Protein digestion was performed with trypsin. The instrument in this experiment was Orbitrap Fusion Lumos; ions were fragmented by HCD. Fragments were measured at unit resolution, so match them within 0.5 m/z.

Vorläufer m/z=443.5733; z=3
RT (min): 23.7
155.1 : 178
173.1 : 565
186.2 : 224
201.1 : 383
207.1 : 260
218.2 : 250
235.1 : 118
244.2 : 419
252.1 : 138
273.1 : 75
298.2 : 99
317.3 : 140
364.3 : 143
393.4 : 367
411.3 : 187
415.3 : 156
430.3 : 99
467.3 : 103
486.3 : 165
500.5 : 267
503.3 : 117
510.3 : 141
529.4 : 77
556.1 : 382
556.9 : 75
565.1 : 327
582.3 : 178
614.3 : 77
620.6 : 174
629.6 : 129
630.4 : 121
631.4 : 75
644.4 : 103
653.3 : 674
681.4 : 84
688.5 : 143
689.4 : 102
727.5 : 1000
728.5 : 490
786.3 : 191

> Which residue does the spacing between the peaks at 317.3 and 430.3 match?
Difference 113.0, in line with leucine or isoleucine (L/I) (residue mass 113.1).

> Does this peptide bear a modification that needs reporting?
Nope.

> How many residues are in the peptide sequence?
13 residues long.

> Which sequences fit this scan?
AEESGKPAEIVAK (confidence 99%)

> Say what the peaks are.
{"y(2)": 218.2, "y(3)": 317.3, "y(4)": 430.3, "y(7)": 727.5, "y(7)++": 364.3, "y(10)++": 500.5, "y(11)++": 565.1, "y(12)++": 629.6, "b(2)": 201.1, "b(7)-H2O": 681.4, "a(2)": 173.1, "b(11)++ or y(11)-H2O++": 556.1, "y(7) isotope": 728.5}

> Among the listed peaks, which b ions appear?
b2.